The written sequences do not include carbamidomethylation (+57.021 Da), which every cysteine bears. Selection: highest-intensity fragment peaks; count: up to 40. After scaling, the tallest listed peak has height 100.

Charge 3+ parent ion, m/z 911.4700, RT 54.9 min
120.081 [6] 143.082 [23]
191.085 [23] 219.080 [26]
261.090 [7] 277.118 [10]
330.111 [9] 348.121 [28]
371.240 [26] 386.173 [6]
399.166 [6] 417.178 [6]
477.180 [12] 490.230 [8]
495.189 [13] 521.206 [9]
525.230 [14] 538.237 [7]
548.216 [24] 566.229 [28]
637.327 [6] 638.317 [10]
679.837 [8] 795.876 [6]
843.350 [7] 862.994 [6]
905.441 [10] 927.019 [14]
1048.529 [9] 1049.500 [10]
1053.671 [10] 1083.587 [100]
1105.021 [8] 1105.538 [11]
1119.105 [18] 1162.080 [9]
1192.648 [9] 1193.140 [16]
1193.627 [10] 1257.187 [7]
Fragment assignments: 862.99 -> y16++, 927.02 -> y18++ +GA, 1083.59 -> y21++ +PSE, 1119.11 -> y22++ +A, 1192.65 -> y23++ +F, 219.08 -> b2 +SM, 348.12 -> b3 +E, 495.19 -> b4 +F, 566.23 -> b5 +A, 330.11 -> b3-H2O, 477.18 -> b4-H2O, 548.22 -> b5-H2O, 191.09 -> a2, 538.24 -> a5, 143.08 -> int AA, 261.09 -> int ME, 277.12 -> int EF, 120.08 -> immonium F, 1193.14 -> y23++ M+1
Proposed peptide: SMEFAPSEGAGTQDAAKPLEVLLLEK isolated at M+1
Confidence in the match: probable
Cleavages seen: 6 of 25
Taxon: Homo sapiens

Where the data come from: The sample under study is from Homo sapiens. Digest: trypsin. Peptides were fragmented with HCD.